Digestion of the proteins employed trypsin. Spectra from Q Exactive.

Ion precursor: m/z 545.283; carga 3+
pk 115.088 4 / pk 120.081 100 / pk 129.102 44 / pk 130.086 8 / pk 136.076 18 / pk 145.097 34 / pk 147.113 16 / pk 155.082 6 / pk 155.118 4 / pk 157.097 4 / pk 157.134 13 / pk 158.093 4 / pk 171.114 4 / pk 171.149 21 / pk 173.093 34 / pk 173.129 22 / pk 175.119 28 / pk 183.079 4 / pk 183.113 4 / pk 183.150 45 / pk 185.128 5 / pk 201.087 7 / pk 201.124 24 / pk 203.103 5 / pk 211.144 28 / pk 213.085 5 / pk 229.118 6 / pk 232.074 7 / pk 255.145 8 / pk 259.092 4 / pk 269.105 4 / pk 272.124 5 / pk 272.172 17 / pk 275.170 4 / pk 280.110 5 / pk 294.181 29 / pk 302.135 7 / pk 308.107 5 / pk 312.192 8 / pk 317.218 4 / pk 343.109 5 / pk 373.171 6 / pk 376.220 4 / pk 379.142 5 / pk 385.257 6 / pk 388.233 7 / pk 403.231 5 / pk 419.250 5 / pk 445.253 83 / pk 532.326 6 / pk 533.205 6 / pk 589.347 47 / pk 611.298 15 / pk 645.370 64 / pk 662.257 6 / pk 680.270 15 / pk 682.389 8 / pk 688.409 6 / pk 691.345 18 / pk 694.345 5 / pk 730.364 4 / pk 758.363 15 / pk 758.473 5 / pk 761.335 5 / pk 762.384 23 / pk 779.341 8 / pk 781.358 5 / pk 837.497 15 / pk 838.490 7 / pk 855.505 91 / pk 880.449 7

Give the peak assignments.
y1 +R (175.12), y4 +GGV (388.23), y5 +G (445.25), y7 +TV (645.37), y9 +PL (855.51), b2 +TA (173.09), b3 +E (302.14), b4 +A (373.17), b5 +C(cam) (533.21), b6 +F (680.27), b7 +V (779.34), y1-NH3 (158.09), y9-H2O (837.50), y9-H2O++ (419.25), b2-H2O (155.08), b6-H2O (662.26), b7-H2O (761.34), a2 (145.10), int(VG-CO) (129.10), int(VG) (157.10), int(TV-CO) (173.13), int(AE-H2O) (183.08), int(TV-H2O) (183.11), int(PL-CO) (183.15), int(AE) (201.09), int(TV) (201.12), int(PL) (211.14), int(AC(cam)) (232.07), int(AEA) (272.12), int(C(cam)F-CO) (280.11), int(PLT-H2O) (294.18), int(C(cam)F) (308.11), int(PLT) (312.19), int(AC(cam)F) (379.14), imm. F (120.08)

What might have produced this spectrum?
1. TAEAC(cam)FVPLTVGGGVR, probability 99%
Probably co-isolated: HMIATGFLAGEGMGLK/3 at m/z 544.95, with y1 (147.11), b2 (269.11), y3 (317.22), b6 (611.30), y7 (691.35), b7 (758.36), y8 (762.38)